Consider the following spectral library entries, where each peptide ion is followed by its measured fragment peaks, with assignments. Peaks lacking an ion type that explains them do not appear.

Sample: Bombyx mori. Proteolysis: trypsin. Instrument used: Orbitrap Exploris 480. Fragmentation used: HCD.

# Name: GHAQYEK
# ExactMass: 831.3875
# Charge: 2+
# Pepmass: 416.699
Mass & Int. & label \\
101.107 & 52 & immonium K \\
102.055 & 313 & immonium E \\
110.071 & 329 & immonium H \\
129.102 & 999 & y(1)-18 \\
130.086 & 502 & y(1)-17 \\
136.076 & 556 & immonium Y \\
147.113 & 554 & y(1) \\
167.093 & 320 & a(2) \\
195.088 & 634 & b(2) \\
258.145 & 219 & y(2)-18 \\
266.125 & 166 & b(3) \\
276.156 & 163 & y(2) \\
363.167 & 78 & int(AQY) \\
388.193 & 166 & y(6)^2 \\
394.184 & 140 & b(4) \\
439.218 & 126 & y(3) \\
557.251 & 107 & b(5) \\
638.314 & 313 & y(5) \\
757.372 & 99 & y(6)-18 \\
//
Conf.: good

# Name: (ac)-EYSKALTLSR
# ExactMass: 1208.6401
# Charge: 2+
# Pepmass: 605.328
Mass & Int. & label \\
136.076 & 577 & immonium Y \\
144.066 & 144 & a(1) \\
158.093 & 58 & y(1)-17 \\
175.119 & 252 & y(1) \\
201.125 & 41 & int(LS) \\
216.135 & 145 & int(SK) \\
245.126 & 59 & y(2)-17 \\
262.153 & 90 & y(2) \\
307.129 & 308 & a(2) \\
317.113 & 166 & b(2)-18 \\
335.125 & 73 & b(2) \\
375.237 & 75 & y(3) \\
394.754 & 50 & y(7)^2 \\
438.270 & 53 & y(8)^2 \\
476.284 & 294 & y(4) \\
519.801 & 41 & y(9)^2 \\
589.370 & 477 & y(5) \\
596.323 & 203 & parent-18^2 \\
603.279 & 81 & b(5)-18 \\
621.290 & 35 & b(5) \\
660.405 & 999 & y(6) \\
788.501 & 253 & y(7) \\
857.527 & 58 & y(8)-18 \\
858.514 & 57 & y(8)-17 \\
875.533 & 755 & y(8) \\
1038.603 & 50 & y(9) \\
//
Conf.: good

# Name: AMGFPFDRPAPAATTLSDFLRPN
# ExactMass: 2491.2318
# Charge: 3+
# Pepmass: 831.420
Mass & Int. & label \\
175.090 & 633 & a(2) \\
203.085 & 523 & b(2) \\
230.114 & 254 & y(2) \\
240.136 & 48 & int(APA) \\
260.107 & 737 & b(3) \\
379.180 & 410 & a(4) \\
386.215 & 123 & y(3) \\
407.175 & 96 & b(4) \\
499.305 & 99 & y(4) \\
516.258 & 57 & int(PFDR) \\
629.340 & 57 & y(5)-17 \\
646.369 & 306 & y(5) \\
684.347 & 78 & int(PFDRPA) \\
744.372 & 48 & y(6)-17 \\
761.396 & 206 & y(6) \\
848.426 & 636 & y(7) \\
863.974 & 62 & y(16)^2 \\
944.489 & 40 & y(8)-17 \\
961.513 & 234 & y(8) \\
1034.546 & 59 & y(19)-18^2 \\
1035.034 & 231 & y(19)-17^2 \\
1043.548 & 607 & y(19)^2 \\
1044.044 & 999 & y(19)^2 13C \\
1062.557 & 204 & y(9) \\
1090.528 & 144 & b(10) \\
1132.090 & 56 & b(21)^2 \\
1137.089 & 63 & y(21)-17^2 \\
1145.593 & 146 & y(21)^2 \\
1146.086 & 257 & y(21)^2 13C \\
1163.603 & 86 & y(10) \\
1234.651 & 47 & y(11) \\
1258.627 & 43 & b(12) \\
1329.640 & 64 & b(13) \\
1402.722 & 41 & y(13) \\
1570.819 & 52 & y(15) \\
//
Conf.: firm

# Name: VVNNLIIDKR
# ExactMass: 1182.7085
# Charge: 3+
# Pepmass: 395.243
Mass & Int. & label \\
158.093 & 47 & y(1)-17 \\
171.149 & 717 & a(2) \\
175.119 & 395 & y(1) \\
186.125 & 49 & int(VN-28) \\
199.145 & 141 & b(2) \\
200.140 & 115 & int(NL-28) \\
201.099 & 70 & int(NN-28) \\
214.119 & 161 & int(VN) \\
228.135 & 75 & int(NL) \\
229.093 & 458 & int(NN) \\
286.187 & 50 & y(2)-17 \\
303.214 & 999 & y(2) \\
328.161 & 140 & int(VNN) \\
341.220 & 34 & int(NLI) \\
342.177 & 221 & int(NNL) \\
418.240 & 184 & y(3) \\
427.228 & 88 & b(4) \\
441.246 & 78 & int(VNNL) \\
455.264 & 48 & int(NNLI) \\
493.293 & 71 & y(8)^2 \\
531.326 & 472 & y(4) \\
644.410 & 563 & y(5) \\
757.495 & 248 & y(6) \\
871.538 & 133 & y(7) \\
//
Conf.: firm

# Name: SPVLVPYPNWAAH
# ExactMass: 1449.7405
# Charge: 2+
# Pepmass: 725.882
Mass & Int. & label \\
156.077 & 152 & y(1) \\
157.097 & 246 & a(2) \\
159.092 & 680 & immonium W \\
185.092 & 362 & b(2) \\
266.151 & 189 & b(3)-18 \\
284.161 & 999 & b(3) \\
397.245 & 590 & b(4) \\
695.327 & 591 & y(6) \\
955.442 & 589 & y(8) \\
//
Conf.: firm